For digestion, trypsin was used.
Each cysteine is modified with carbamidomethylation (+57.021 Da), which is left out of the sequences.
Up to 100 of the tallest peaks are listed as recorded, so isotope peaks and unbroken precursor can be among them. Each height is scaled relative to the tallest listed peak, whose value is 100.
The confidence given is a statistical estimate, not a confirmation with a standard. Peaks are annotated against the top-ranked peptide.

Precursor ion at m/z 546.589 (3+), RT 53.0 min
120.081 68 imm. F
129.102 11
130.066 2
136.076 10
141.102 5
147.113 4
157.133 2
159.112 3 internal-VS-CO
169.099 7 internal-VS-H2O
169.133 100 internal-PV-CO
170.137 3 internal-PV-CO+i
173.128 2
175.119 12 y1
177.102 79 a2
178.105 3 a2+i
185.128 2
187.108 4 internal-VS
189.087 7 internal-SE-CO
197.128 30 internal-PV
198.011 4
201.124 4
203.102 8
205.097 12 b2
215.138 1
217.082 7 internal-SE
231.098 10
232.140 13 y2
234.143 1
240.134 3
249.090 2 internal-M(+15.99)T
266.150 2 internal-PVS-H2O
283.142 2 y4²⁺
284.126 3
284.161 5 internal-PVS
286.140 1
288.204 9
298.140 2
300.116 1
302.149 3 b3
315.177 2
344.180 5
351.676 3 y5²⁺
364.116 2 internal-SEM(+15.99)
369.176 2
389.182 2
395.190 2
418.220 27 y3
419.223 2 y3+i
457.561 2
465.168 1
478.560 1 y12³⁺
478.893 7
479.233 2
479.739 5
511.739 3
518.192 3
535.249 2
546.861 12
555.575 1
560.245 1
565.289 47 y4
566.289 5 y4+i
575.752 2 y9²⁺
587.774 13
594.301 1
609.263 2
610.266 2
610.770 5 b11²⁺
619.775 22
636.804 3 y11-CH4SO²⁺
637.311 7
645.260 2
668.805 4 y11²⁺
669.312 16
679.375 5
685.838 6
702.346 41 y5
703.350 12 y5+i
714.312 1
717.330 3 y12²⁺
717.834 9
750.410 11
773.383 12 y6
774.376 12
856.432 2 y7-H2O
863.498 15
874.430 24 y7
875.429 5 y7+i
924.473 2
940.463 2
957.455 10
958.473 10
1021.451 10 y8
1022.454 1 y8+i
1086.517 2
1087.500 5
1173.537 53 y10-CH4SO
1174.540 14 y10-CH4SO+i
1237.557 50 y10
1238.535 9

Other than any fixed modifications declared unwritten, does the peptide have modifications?
Yes. What should be reported: oxidation on M7.

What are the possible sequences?
GFPVSEM(+15.99)TAHFWGR (confident)